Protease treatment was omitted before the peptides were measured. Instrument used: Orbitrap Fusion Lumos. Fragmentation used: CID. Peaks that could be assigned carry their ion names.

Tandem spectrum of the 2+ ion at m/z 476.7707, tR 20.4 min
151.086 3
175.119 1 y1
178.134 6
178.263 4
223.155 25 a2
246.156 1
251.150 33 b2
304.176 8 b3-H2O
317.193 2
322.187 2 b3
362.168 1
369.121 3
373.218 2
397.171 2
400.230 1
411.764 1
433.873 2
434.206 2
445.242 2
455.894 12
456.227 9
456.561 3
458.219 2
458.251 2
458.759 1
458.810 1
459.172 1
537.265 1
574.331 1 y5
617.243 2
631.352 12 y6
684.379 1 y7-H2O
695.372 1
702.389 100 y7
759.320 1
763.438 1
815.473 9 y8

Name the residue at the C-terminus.
Arginine [R].

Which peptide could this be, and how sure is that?
HIAGSVNVR (near certain, 99%)

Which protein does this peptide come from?
Dual specificity protein phosphatase 1 (DUSP1, P28562), residues 39 to 47.

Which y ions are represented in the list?
y1, y5, y6, y7 and y8.